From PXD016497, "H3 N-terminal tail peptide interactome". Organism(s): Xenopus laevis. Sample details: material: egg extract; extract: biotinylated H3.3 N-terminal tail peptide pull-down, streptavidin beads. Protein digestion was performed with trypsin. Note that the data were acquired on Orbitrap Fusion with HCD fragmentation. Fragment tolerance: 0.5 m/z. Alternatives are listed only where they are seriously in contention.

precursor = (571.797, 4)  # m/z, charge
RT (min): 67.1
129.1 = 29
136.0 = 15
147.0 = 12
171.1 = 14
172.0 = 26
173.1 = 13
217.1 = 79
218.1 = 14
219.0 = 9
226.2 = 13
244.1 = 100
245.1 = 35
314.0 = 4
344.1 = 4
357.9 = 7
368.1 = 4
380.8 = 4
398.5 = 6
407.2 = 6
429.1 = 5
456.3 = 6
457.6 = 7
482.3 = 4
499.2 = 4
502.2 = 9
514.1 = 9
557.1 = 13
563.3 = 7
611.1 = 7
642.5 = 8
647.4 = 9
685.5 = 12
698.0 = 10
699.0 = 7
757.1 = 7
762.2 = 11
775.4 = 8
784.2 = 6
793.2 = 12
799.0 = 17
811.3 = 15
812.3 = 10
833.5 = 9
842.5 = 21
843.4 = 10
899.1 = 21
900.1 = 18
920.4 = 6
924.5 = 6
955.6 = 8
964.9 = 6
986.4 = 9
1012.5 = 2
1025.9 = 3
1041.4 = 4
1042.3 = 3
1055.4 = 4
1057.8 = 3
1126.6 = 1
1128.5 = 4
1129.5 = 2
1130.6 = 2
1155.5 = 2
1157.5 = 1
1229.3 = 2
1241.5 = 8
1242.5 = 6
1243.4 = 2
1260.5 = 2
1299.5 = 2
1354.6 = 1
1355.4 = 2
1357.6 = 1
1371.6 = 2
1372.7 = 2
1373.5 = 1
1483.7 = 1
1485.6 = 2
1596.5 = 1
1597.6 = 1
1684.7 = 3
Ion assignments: y1-H2O (129.1), y1 (147.0), a2 (217.1), y2-H2O (226.2), y2 (244.1), y4 (456.3), y9++ (457.6), y5 (557.1), y6 (685.5), y17++ (920.4), b9 (1055.4), b11 (1299.5), b13 (1485.6)
Matches:
* MIISPERLDPFADGGKTPDPK (confidence 0.99)
Modified residues: none
Share of listed intensity explained: 37%
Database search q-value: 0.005
Measured neutral mass: 2283.159 Da